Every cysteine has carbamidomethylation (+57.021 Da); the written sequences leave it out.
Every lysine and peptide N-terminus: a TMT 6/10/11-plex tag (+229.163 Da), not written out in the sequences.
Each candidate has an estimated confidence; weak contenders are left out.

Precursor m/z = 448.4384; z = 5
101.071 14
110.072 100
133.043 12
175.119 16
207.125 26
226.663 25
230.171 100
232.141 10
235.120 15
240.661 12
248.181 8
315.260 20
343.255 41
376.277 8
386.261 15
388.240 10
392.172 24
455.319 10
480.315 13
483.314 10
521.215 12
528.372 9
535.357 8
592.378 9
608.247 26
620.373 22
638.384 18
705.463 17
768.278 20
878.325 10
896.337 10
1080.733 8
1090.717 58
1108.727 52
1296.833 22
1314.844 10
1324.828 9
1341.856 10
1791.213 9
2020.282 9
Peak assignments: y1+ +R = 175.119; y2+ +G = 232.141; y3+ +C = 392.172; y4+ +E = 521.215; y5+ +S = 608.247; y6+ +C = 768.278; y7+ +Q = 896.337; b1+ +I = 343.255; b2+ +H = 480.315; b2++ = 240.661; b4+ +TG = 638.384; b6+ +IK = 1108.727; y7-H2O+ = 878.325; b4-H2O+ = 620.373; b6-H2O+ = 1090.717; b8-H2O+ = 1324.828; a1+ = 315.260; a6+ = 1080.733; internal PH-CO = 207.125; internal PH = 235.120; internal KP = 455.319; internal GIK = 528.372; internal KPH = 592.378; internal IKPH = 705.463; imm Q = 101.071; imm H = 110.072; imm C(cam) = 133.043; cleaved tag = 230.171
Assignment: IHTGIKPHQCSECGR
Confidence: near certain, 99%
Modified residues: only the fixed ones; Monoisotopic mass: 2237.1563 Da; Precursor error: -0.3 ppm; Explained intensity: 83%; Protein match: Zinc finger protein 649 (ZNF649, Q9BS31); Location: 283-297; Measured neutral mass: 2237.156 Da; Stretches of unproven order: T3-G4, I5-K6, P7-H8

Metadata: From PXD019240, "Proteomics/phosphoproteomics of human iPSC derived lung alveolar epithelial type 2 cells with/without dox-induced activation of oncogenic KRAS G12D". The sample comes from Homo sapiens. Recorded for this sample: strain: iPSC line with NKX2-1 GFP and SFTPC tdTomato reporters; material: iPSC-derived alveolar epithelial type 2 cells; genotype: doxycycline-inducible KRAS G12D in AAVS1; extract: whole proteome; tmt mix: doxycycline vs vehicle. The protein sample was treated with trypsin for digestion. The instrument used was Q Exactive HF-X. Fragment m/z values are singly charged equivalents where a charge could be assigned, and as recorded otherwise.